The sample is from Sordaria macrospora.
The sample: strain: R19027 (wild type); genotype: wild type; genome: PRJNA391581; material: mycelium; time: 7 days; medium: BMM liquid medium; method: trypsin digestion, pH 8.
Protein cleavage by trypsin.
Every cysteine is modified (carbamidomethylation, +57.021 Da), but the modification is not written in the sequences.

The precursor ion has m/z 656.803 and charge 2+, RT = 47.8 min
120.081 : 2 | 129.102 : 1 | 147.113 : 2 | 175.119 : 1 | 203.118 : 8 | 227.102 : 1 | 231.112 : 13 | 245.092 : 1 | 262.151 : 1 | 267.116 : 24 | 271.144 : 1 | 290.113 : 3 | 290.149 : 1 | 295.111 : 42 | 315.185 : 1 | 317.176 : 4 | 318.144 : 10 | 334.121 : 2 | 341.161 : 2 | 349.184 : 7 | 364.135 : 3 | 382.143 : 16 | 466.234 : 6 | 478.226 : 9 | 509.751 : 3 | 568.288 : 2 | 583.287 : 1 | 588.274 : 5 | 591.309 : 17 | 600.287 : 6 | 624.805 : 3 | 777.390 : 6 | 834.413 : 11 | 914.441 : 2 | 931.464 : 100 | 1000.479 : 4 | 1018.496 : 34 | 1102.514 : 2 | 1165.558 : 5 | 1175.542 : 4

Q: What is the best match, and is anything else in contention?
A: M[Oxidation]FSPGWIESSR (secure, 99%)

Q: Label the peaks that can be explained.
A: F immonium = 120.081, y1 = 175.119, b2-CH4SO = 231.112, y2 = 262.151, a2 = 267.116, b2 = 295.111, b3-CH4SO = 318.144, int PGW = 341.161, y3 = 349.184, b3-H2O = 364.135, b3 = 382.143, y8²⁺ = 466.234, y4 = 478.226, y9²⁺ = 509.751, y10²⁺ = 583.287, y5 = 591.309, parent-CH4SO²⁺ = 624.805, y6 = 777.390, y7 = 834.413, y8-NH3 = 914.441, y8 = 931.464, y9-H2O = 1000.479, y9 = 1018.496, y10 = 1165.558

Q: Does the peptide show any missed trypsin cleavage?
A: No.